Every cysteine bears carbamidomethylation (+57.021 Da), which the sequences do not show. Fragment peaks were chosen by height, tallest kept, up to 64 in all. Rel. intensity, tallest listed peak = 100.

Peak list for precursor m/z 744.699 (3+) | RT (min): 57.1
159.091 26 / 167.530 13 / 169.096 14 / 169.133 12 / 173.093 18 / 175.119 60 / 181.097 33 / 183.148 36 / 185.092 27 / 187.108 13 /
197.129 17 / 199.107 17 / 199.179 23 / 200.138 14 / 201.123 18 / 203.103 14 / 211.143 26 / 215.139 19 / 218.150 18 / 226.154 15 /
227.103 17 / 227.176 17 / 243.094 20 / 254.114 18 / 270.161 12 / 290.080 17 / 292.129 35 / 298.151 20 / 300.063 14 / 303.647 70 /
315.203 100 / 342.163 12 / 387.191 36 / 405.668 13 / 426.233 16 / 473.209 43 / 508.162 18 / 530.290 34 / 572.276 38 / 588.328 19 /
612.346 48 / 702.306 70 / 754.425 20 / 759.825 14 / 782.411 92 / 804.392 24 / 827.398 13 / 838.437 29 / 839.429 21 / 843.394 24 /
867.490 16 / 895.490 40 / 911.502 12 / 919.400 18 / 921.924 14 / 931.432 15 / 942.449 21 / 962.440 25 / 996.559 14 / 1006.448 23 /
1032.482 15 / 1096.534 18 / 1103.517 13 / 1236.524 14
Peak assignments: 200.138 -> y2-H2O | 201.123 -> y2-NH3 | 218.150 -> y2 | 315.203 -> y3 | 426.233 -> y4-NH3 | 473.209 -> b5 | 530.290 -> y5 | 572.276 -> b6 | 782.411 -> b8 | 843.394 -> b16-NH3^2 | 895.490 -> b9 | 942.449 -> y9-CH4SO | 1006.448 -> y9 | 1236.524 -> y11
Peptide matches:
1) GSRGDVPILTTEDDM[Oxidation]VSQPAK (very likely, 90%)
Mods: oxidation on M15
Intensity explained: 31%
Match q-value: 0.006
Source protein: Metaxin-3 (MTX3, Q5HYI7)
Location: 48-68
Species: Homo sapiens
Neutral mass: 2231.075 Da

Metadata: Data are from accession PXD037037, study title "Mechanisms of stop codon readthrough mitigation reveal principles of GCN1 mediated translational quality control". The study covers Caenorhabditis elegans and Homo sapiens. The enzyme used for digestion was trypsin. How were the spectra acquired? On Q Exactive HF, using HCD.